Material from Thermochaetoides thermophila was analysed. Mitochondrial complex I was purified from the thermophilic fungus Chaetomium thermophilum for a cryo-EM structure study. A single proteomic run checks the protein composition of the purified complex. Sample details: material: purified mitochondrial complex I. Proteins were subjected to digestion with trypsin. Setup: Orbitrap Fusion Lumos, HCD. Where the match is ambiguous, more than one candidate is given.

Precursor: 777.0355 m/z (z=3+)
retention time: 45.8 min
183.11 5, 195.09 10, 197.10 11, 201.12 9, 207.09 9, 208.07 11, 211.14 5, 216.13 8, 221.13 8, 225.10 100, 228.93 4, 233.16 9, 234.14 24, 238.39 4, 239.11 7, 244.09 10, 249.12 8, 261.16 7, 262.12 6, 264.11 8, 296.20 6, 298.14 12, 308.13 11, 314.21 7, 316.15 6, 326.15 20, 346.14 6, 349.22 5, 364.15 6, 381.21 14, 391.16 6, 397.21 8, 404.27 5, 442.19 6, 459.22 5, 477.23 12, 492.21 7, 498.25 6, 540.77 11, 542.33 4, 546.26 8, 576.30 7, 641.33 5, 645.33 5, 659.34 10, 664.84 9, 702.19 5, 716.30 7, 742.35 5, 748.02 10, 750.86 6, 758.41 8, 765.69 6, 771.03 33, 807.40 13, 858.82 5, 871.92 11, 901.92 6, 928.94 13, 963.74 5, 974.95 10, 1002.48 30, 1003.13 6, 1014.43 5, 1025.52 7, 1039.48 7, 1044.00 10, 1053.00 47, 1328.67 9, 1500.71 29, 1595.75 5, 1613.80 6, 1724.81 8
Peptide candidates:
- SHTFNEIGDC(cam)FIRELEFSK (prob. 0.99)
Explained intensity: 71%
Bonds covered: 10 of 18
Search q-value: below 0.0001
Protein: Putative lipid-binding protein (CTHT_0056130, G0SC68)
Neutral mass: 2328.085 Da
Residues the ladder does not order: G8-D9, C10-E16, S18-K19
Ion assignments:
- 197.10: a2
- 207.09: b2-H2O
- 216.13: y2-H2O
- 221.13: int. TF-CO
- 225.10: b2
- 233.16: int. FI-CO
- 234.14: y2
- 239.11: int. HT
- 244.09: int. NE
- 249.12: int. TF
- 261.16: int. FI
- 262.12: int. FN
- 308.13: b3-H2O
- 326.15: b3
- 346.14: int. EFS-H2O
- 364.15: int. EFS
- 381.21: y3
- 391.16: int. FNE
- 477.23: int. LEFS
- 492.21: b9-H2O++
- 576.30: y9-NH3++
- 664.84: y10++
- 716.30: b6
- 742.35: y12-NH3++
- 748.02: y18+++
- 750.86: y12++
- 771.03: p-H2O+++
- 807.40: y13++
- 871.92: y14++
- 928.94: y15++
- 974.95: b16++
- 1002.48: y16++
- 1039.48: b17-H2O++
- 1044.00: y17-H2O++
- 1053.00: y17++
- 1328.67: y10
- 1500.71: y12
- 1613.80: y13